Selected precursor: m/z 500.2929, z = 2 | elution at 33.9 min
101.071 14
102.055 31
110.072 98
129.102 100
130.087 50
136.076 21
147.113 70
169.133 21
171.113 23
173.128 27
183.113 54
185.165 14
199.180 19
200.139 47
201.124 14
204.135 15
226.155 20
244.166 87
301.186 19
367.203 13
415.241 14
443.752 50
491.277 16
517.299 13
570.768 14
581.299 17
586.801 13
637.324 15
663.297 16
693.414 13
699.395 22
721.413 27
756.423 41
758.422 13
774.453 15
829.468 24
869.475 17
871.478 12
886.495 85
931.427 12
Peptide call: IGAGRLMGPK, probability 0.99
Theoretical neutral mass: 998.5695 Da | Precursor error: +1.7 ppm | Cleavages seen: 6 of 9 | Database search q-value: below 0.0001 | Species: Mus musculus | Order taken from the database: G4-M7
Fragment assignments: 147.113 is y1 | 244.166 is y2 | 301.186 is y3 | 758.422 is y7 | 829.468 is y8 | 415.241 is y8(2+) | 886.495 is y9 | 443.752 is y9(2+) | 171.113 is b2 | 699.395 is b7 | 756.423 is b8 | 129.102 is y1-18 | 130.087 is y1-17 | 226.155 is y2-18 | 869.475 is y9-17

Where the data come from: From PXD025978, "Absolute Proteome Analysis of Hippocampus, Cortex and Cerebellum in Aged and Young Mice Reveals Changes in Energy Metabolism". Species: Mus musculus. Sample conditions: strain: C57BL/10J; extract: SDS lysate, MED FASP LysC and trypsin digest. Proteolytic enzyme: trypsin. Fragmentation was carried out by HCD, with Q Exactive HF as the instrument.